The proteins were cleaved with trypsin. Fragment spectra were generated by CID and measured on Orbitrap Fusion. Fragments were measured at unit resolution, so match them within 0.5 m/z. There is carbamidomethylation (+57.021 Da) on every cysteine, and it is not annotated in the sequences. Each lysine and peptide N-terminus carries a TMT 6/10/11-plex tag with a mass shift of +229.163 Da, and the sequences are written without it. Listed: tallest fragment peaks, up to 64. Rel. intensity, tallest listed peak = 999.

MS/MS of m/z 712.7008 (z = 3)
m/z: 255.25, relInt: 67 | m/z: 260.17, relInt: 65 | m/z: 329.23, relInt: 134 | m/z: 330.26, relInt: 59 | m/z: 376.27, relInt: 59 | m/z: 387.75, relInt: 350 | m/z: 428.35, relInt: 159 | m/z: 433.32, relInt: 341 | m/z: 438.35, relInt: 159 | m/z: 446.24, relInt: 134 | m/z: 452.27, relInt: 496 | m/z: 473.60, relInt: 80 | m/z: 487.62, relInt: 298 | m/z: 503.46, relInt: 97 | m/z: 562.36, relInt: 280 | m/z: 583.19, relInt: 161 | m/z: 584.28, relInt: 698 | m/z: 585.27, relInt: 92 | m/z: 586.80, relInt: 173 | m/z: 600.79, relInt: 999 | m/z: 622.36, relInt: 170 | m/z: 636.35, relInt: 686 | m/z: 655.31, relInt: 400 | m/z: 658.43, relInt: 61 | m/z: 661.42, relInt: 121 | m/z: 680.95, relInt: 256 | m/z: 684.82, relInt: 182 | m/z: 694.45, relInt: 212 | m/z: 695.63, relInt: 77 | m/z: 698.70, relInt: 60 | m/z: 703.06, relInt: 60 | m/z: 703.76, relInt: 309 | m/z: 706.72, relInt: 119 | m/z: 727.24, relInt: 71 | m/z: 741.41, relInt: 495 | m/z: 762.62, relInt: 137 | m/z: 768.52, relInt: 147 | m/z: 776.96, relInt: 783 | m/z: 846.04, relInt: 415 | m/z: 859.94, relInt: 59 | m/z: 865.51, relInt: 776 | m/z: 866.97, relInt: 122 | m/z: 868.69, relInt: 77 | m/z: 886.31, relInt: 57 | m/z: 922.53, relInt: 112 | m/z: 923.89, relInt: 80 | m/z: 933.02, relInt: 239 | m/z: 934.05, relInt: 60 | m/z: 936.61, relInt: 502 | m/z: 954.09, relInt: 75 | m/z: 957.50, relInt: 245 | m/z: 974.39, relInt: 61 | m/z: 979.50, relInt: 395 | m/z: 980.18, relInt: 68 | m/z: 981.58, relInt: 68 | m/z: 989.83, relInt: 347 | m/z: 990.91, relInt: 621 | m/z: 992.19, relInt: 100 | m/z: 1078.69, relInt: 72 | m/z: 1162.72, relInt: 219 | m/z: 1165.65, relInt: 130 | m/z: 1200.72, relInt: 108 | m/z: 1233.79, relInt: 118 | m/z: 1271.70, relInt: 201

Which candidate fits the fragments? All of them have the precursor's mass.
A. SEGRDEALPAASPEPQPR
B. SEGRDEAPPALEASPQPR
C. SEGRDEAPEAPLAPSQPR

Choice C, SEGRDEAPEAPLAPSQPR.

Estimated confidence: 99%
Identified fragments:
m/z 255.25: y2-NH3
m/z 387.75: b5 2+
m/z 428.35: b2-H2O
m/z 433.32: y8 2+
m/z 446.24: b2
m/z 452.27: b6 2+
m/z 503.46: b3
m/z 584.28: y5
m/z 585.27: y5 isotope
m/z 600.79: b9 2+
m/z 636.35: b10 2+
m/z 655.31: y6
m/z 684.82: b11 2+
m/z 741.41: b12 2+
m/z 768.52: y7
m/z 776.96: b13 2+
m/z 846.04: y16 2+
m/z 859.94: b15-H2O 2+
m/z 865.51: y8
m/z 933.02: b16 2+
m/z 936.61: y9
m/z 957.50: b7-NH3
m/z 974.39: b7
m/z 981.58: b17 2+
m/z 1162.72: y11
m/z 1200.72: b9
m/z 1233.79: y12
m/z 1271.70: b10